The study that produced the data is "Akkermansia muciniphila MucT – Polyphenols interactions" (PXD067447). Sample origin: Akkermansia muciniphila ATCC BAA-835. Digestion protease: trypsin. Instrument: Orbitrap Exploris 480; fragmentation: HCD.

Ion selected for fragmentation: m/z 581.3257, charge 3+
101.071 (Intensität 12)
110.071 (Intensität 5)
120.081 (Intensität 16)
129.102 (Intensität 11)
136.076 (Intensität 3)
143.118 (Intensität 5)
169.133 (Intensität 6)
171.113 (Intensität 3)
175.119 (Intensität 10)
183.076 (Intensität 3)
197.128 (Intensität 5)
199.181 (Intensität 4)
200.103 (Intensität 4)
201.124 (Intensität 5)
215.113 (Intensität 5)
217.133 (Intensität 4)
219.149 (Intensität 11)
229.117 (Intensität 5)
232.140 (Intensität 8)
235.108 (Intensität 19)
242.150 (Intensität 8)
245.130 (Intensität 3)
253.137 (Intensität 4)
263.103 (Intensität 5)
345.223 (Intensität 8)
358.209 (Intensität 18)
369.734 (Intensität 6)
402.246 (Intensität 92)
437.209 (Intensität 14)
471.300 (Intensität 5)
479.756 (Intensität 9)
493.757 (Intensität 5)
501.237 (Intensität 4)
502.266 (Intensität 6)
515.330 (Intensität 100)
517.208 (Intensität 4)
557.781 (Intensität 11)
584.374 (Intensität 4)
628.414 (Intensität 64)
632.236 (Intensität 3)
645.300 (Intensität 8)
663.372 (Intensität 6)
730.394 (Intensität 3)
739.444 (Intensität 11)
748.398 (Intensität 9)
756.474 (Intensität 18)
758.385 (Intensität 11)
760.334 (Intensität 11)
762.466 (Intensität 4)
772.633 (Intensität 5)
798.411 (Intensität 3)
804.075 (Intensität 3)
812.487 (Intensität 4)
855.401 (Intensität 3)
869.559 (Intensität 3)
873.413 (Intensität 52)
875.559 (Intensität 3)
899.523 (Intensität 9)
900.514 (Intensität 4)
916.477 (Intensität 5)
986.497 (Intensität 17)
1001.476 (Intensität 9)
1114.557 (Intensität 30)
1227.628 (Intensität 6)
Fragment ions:
m/z 175.119: y1
m/z 232.140: y2
m/z 345.223: y3
m/z 402.246: y4
m/z 515.330: y5
m/z 628.414: y6
m/z 756.474: y7
m/z 869.559: y8
m/z 645.300: b6
m/z 758.385: b7
m/z 873.413: b8
m/z 437.209: b8^2
m/z 986.497: b9
m/z 493.757: b9^2
m/z 1114.557: b10
m/z 557.781: b10^2
m/z 1227.628: b11
m/z 215.113: y2-NH3
m/z 739.444: y7-NH3
m/z 855.401: b8-H2O
m/z 730.394: a7
m/z 143.118: GI-CO internal
m/z 171.113: GI internal
m/z 201.124: ID-CO internal
m/z 229.117: ID internal
m/z 242.150: LQ internal
m/z 101.071: Q immonium
Assignment: IKDC[+71.0371]GGIDLQILGIGR [70%]